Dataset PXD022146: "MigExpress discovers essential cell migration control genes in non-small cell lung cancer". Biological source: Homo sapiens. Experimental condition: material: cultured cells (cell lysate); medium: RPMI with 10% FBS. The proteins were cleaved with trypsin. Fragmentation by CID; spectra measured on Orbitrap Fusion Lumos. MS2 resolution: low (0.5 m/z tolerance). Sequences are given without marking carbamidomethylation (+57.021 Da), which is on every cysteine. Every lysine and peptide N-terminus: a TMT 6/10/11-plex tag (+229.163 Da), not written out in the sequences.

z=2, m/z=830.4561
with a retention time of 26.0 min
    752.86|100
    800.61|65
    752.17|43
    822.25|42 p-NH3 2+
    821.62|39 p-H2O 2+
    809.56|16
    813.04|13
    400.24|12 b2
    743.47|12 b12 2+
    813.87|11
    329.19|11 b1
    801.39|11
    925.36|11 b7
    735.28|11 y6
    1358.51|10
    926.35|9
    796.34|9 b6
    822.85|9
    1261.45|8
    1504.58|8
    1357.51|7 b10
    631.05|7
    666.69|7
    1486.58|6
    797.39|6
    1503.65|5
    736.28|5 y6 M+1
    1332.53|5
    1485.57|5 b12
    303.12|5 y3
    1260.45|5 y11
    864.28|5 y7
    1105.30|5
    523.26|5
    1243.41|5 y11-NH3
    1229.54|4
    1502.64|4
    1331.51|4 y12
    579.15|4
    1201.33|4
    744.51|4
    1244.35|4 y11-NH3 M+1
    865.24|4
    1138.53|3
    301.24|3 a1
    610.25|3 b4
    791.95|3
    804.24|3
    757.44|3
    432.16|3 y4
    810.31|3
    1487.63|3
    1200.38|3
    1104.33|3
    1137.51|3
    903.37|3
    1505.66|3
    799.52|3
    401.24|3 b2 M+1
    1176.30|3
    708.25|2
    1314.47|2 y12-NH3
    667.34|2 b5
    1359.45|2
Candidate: VAPLGEEFREGAR - very strong
Modifications: only the fixed ones
Calculated monoisotopic mass: 1658.8943 Da
Error: +2.0 ppm
Organism: Bos taurus
Measured neutral mass: 1658.898 Da
Stretches of unproven order: P3-L4, F8-R9, G11-A12